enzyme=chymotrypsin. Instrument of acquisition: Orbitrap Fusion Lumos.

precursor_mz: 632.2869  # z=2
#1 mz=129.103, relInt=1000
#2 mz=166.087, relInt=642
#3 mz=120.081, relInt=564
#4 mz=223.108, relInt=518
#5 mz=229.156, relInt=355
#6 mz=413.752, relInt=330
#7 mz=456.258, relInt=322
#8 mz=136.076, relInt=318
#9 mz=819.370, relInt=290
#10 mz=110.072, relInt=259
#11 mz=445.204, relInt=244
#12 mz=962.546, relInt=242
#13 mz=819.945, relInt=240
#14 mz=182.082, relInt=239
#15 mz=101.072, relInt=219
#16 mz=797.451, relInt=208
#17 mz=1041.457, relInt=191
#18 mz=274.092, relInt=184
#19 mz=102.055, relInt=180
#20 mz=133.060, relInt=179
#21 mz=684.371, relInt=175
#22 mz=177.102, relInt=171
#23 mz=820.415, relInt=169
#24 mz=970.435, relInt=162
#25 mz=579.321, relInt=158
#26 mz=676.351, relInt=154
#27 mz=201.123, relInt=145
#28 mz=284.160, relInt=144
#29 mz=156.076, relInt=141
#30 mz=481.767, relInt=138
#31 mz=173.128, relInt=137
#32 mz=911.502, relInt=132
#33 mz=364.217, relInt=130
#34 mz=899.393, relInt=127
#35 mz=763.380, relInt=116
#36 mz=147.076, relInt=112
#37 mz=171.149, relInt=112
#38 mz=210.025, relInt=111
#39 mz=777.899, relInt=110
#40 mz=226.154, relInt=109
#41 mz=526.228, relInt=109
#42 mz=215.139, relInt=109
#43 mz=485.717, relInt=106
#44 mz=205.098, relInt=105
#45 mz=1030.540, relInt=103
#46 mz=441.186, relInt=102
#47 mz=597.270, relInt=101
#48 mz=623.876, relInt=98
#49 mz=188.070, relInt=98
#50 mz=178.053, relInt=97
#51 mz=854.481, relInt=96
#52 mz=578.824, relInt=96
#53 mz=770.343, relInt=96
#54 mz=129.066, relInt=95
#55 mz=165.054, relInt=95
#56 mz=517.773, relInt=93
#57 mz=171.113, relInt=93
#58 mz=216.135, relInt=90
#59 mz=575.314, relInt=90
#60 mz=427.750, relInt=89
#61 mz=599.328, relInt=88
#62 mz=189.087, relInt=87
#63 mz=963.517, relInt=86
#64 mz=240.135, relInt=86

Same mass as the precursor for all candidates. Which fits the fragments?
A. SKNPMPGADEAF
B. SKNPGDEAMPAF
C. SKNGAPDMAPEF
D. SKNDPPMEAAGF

D. Counting the matched b and y ions gives 2 for A, 2 for B, 2 for C and 10 for D.

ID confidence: very high, 99%
Peaks accounted for:
mz,ion
166.087,y(1)
223.108,y(2)
819.370,y(8)
216.135,b(2)
445.204,b(4)
770.343,b(7)
899.393,b(8)
970.435,b(9)
485.717,b(9)²⁺
1041.457,b(10)
205.098,y(2)-H2O
441.186,b(8)-H2O²⁺
597.270,int PPMEAA
102.055,immonium E
120.081,immonium F